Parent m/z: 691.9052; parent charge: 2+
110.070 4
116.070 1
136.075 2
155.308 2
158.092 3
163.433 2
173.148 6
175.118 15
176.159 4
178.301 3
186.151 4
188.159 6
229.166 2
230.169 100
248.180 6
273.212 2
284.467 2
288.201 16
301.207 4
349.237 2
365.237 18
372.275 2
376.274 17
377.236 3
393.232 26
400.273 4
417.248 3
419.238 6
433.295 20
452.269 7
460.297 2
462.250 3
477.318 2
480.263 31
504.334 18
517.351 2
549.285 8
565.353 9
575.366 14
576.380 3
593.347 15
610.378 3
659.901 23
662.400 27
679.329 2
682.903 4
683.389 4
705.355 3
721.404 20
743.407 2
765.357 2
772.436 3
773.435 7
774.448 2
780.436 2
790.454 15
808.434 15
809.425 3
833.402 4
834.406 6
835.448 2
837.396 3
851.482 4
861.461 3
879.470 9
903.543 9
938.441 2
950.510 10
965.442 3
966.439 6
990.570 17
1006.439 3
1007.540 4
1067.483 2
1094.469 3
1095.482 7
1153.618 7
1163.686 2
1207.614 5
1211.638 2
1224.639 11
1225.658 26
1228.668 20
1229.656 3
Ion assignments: 136.08 immonium Y; 230.17 intact tag; 365.24 a1; 376.27 y1; 393.23 b1; 433.30 y2; 452.27 y7++; 462.25 b2-H2O; 480.26 b2; 504.33 y3; 565.35 a3; 575.37 y4; 593.35 b3; 662.40 y5; 682.90 precursor-H2O++; 683.39 precursor-NH3++; 721.40 b4; 773.44 y6-NH3; 780.44 a5; 790.45 y6; 808.43 b5; 851.48 a6; 861.46 b6-H2O; 879.47 b6; 903.54 y7; 950.51 b7; 990.57 y8; 1007.54 b8
Peptide candidates: {"(+229.16)-YSLQSAAGK(+229.16)": "very high, 99%"}
Mods: a TMT 6/10/11-plex tag on the N-terminus and a TMT 6/10/11-plex tag on K9 | Error: -0.9 ppm | Intensity explained: 61% | Source protein: Sister chromatid cohesion protein PDS5 homolog B (Pds5b, Q4VA53) | Protein positions: 419-427 | Observed mass: 1381.796 Da
Further peaks fit a co-eluting peptide: (+229.16)-FGDESAEEIR/2 at m/z 691.34, with 175.12 y1; 288.20 y2; 549.29 b3; 765.36 b5; 833.40 y7; 965.44 b7

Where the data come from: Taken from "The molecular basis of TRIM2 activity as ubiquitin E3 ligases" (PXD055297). The study covers Homo sapiens and Mus musculus. Conditions of this sample: method: TMT isobaric labelling, high pH reversed-phase fractionation, nanoLC-MS/MS DDA; fraction: fraction 3. Proteins were digested with trypsin. Note that fragmentation was by HCD.